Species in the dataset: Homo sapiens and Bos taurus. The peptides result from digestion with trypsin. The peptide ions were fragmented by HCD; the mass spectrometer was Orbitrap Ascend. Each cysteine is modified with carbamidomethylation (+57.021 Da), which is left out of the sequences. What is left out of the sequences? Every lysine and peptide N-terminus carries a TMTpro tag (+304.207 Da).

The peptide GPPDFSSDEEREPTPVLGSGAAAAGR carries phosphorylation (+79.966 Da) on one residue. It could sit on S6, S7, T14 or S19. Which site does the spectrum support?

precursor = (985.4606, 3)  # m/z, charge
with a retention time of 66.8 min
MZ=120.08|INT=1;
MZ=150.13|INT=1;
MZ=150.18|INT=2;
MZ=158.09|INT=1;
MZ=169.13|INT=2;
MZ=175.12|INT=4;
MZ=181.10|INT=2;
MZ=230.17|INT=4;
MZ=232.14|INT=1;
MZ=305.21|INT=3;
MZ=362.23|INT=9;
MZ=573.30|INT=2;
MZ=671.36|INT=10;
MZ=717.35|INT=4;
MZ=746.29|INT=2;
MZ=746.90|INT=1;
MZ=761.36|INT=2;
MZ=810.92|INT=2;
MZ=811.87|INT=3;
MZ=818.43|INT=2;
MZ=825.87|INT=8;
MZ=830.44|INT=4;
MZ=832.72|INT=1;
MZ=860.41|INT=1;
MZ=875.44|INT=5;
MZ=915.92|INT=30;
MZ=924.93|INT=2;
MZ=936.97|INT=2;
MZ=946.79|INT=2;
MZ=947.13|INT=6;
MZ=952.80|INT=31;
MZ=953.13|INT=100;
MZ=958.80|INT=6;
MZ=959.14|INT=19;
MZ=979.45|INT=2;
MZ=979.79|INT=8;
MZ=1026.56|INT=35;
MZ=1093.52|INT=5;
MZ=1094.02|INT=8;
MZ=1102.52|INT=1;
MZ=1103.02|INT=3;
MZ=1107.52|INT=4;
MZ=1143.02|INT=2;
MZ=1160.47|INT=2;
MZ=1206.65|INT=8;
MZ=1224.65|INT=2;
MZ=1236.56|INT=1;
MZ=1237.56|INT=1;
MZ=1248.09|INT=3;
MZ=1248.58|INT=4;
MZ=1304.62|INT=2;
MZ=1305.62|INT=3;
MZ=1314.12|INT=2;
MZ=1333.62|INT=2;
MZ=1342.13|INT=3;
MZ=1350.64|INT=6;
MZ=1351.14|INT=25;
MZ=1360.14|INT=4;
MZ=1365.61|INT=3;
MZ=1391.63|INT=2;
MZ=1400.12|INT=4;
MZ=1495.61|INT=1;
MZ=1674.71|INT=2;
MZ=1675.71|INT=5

T14 carries the modification: GPPDFSSDEEREPT(ph)PVLGSGAAAAGR. The site that agrees with y10 at 830.44 and y12 at 1026.56 is T14 and not S19. b12++ at 825.87, b8 at 1107.52 and b10 at 1365.61: consistent with T14, not with S7. b12++ at 825.87, b8 at 1107.52 and b10 at 1365.61 can be matched with the modification on T14, but not with it on S6.

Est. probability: 0.99
Assignments:
120.08 → Imm-F
158.09 → y1-NH3
175.12 → y1
232.14 → y2
305.21 → intact tag
362.23 → b1
573.30 → y7
671.36 → b4
717.35 → y9
761.36 → b11++
810.92 → y17-H3PO4++
818.43 → b5
825.87 → b12++
830.44 → y10
875.44 → y18-H3PO4++
915.92 → b14-H3PO4++
952.80 → p-H3PO4+++
953.13 → p-H3PO4+++ isotope
979.45 → p-H2O+++
979.79 → p-NH3+++
1026.56 → y12
1093.52 → y22-H3PO4++
1094.02 → y22-H3PO4++ isotope
1107.52 → b8
1206.65 → y14-H3PO4
1236.56 → b9
1237.56 → b9 isotope
1248.09 → y25-H3PO4++
1248.58 → y25-H3PO4++ isotope
1304.62 → y14
1305.62 → y14 isotope
1365.61 → b10